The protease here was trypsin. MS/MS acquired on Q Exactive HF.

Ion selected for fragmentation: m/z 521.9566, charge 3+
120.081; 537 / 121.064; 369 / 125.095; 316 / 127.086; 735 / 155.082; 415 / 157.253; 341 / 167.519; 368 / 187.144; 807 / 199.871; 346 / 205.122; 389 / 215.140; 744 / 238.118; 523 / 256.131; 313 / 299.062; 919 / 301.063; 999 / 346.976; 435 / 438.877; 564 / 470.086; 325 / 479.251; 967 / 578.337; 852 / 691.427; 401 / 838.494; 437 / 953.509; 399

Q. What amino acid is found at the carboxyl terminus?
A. K (lysine).

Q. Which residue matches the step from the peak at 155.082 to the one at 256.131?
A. A residue mass of 101.048, that of threonine (T), matches the observed gap of 101.049.

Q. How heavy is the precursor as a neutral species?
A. Evaluating 3 × (m/z − 1.00728) gives 1562.848 Da.

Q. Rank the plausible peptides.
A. GPTLLEDFIFRQK
Conf.: 99%

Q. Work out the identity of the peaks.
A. y4+ 578.337, y5+ 691.427, y6+ 838.494, y7+ 953.509, b2+ 155.082, b3+ 256.131, b3-H2O+ 238.118, a2+ 127.086, immonium F 120.081

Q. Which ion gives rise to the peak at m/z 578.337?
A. The peak at m/z 578.337 belongs to y4+, i.e. the last 4 residues (FRQK), charge 1+.

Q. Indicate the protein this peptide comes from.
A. Catalase R (catR, P55303, Aspergillus niger), residues 78 to 90; number of other genes with the same peptide: 12.

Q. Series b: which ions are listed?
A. b2 and b3.